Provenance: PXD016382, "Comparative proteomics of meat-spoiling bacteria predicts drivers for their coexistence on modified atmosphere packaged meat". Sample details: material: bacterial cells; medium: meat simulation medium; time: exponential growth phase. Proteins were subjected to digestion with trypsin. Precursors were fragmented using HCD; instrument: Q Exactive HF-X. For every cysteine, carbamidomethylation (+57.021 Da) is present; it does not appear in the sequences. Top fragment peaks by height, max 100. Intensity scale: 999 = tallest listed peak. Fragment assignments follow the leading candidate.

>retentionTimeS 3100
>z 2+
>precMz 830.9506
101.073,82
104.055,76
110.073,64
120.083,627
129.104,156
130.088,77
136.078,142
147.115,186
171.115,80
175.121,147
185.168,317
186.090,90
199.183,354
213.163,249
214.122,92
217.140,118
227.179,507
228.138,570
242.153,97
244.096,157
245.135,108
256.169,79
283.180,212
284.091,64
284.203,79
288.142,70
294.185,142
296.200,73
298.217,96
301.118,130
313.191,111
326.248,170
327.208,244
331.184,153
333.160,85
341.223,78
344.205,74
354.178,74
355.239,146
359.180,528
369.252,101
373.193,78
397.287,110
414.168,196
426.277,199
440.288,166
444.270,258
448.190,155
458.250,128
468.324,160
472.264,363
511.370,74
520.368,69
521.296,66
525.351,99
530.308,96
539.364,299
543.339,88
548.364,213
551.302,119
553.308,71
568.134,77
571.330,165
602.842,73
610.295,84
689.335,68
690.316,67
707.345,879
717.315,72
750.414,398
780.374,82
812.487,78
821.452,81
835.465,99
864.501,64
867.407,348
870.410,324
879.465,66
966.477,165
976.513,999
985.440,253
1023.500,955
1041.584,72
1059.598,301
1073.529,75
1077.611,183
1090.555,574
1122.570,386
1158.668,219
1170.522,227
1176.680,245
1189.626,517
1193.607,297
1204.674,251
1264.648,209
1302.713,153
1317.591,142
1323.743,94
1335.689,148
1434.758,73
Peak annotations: {"a2": 101.073, "M immonium": 104.055, "y1-H2O": 129.104, "y1-NH3": 130.088, "Y immonium": 136.078, "y1": 147.115, "b3": 228.138, "int GVM": 288.142, "int IVN": 327.208, "a4": 331.184, "int VMI": 344.205, "b4": 359.180, "a5": 444.270, "int MIVN": 458.250, "b5": 472.264, "a6": 543.339, "b6": 571.330, "int PEPTEY": 717.315, "y6": 750.414, "y7": 879.465, "y8": 976.513, "y9-NH3": 1073.529, "y9": 1090.555, "y10": 1189.626, "y11": 1302.713}
First choice: AGVMIVNPEPTEYIK (99%)
Molecular formula: C75H121N17O23S | Theoretical neutral mass: 1659.8542 Da | Share of listed intensity explained: 32% | Neutral mass: 1659.887 Da | Order not fixed by the main ion series: A1-V3, P10-I14
Likely co-fragmented peptide: LLVAAAVGVSNDTFQR/2 at m/z 830.97, with y1 175.121, b2 227.179, b3 326.248, b4 397.287, b5 468.324, b6 539.364, y4 551.302, y6 780.374, y7 867.407, y8 966.477, y9 1023.500, y10 1122.570, y11 1193.607, y12 1264.648, y13 1335.689, y14 1434.758